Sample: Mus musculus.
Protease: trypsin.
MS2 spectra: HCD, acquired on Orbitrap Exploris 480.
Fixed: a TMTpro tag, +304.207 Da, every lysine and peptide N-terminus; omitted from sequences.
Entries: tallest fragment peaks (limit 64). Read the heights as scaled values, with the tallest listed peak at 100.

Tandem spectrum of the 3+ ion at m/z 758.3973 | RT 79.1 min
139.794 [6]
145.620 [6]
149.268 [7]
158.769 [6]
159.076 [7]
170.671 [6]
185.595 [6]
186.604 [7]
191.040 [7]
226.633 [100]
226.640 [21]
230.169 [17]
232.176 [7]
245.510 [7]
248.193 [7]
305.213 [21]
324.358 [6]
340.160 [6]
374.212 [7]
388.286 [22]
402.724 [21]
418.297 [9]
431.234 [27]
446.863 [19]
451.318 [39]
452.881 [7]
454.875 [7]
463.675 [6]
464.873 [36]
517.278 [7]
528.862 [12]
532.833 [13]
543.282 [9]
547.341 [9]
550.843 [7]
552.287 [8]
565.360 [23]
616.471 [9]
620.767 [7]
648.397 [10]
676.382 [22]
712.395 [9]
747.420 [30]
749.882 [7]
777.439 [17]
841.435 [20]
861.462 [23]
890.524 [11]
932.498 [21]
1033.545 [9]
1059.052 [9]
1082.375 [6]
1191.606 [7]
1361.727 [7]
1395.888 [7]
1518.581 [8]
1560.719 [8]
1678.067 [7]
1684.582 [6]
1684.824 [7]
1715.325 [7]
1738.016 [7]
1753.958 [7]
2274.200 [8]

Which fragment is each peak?
y(1) 451.318; y(2) 565.360; y(3) 712.395; y(4) 841.435; b(1) 418.297; b(2) 547.341; b(3) 676.382; b(4) 747.420; b(6) 861.462; b(7) 932.498; b(8) 1033.545; b(10) 1191.606; y(3)-CH4SO 648.397; y(4)-CH4SO 777.439; y(5)-CH4SO 890.524; cleaved tag 305.213

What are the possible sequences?
LEEAGGATSAQIEM(+15.99)NK (prob. 99%)

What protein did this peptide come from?
Myosin-2 (Myh2, G3UW82), residues 1157 to 1172 (shared; other genes: 2).

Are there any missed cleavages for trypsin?
It has none.

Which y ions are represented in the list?
y1, y2, y3 and y4.

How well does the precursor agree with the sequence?
theoretical_mz=758.4028; error=-7.3 ppm.